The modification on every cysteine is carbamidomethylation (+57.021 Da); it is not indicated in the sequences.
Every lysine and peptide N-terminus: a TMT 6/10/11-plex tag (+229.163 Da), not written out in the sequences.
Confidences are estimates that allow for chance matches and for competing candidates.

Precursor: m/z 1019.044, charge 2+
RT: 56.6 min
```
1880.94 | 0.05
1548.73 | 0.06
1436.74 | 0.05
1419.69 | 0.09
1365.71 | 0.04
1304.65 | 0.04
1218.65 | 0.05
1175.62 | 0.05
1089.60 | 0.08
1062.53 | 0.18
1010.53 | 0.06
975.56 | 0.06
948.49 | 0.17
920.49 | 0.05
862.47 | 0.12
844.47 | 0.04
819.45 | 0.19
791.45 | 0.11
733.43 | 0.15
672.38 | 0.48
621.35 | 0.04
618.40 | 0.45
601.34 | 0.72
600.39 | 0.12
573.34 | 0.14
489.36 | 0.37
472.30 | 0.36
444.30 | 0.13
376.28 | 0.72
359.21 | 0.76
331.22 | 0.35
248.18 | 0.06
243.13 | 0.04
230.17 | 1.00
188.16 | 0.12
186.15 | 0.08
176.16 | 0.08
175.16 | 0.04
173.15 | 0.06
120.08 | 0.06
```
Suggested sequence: ELQ(+0.98)AFENIEDEIK
Confidence: 99%
Calculated monoisotopic mass: 2036.0719 Da
Precursor neutral mass: 2036.073 Da
Assigned peaks:
| m/z | ion |
|---|---|
| 376.28 | y1 |
| 489.36 | y2 |
| 618.40 | y3 |
| 733.43 | y4 |
| 862.47 | y5 |
| 975.56 | y6 |
| 1089.60 | y7 |
| 1218.65 | y8 |
| 1365.71 | y9 |
| 1436.74 | y10 |
| 359.21 | b1 |
| 472.30 | b2 |
| 601.34 | b3 |
| 672.38 | b4 |
| 819.45 | b5 |
| 948.49 | b6 |
| 1062.53 | b7 |
| 1175.62 | b8 |
| 1304.65 | b9 |
| 1419.69 | b10 |
| 1548.73 | b11 |
| 600.39 | y3-H2O |
| 844.47 | y5-H2O |
| 331.22 | a1 |
| 444.30 | a2 |
| 573.34 | a3 |
| 791.45 | a5 |
| 920.49 | a6 |
| 1010.53 | precursor-NH3++ |
| 243.13 | internal LQ(+0.98) |
| 120.08 | imm F |
| 230.17 | cleaved tag |

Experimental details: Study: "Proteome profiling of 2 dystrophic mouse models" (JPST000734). The sample originates from Mus musculus. The sample: strain: C57BL/6 background; material: tibialis anterior muscle; health: mixed: healthy and Duchenne muscular dystrophy models; multiplexed genotypes: wild type, mdx, mdx52 (3 mice each); fraction: IEF fraction 10. Digestion enzyme: trypsin. MS2 spectra: HCD, acquired on Q Exactive.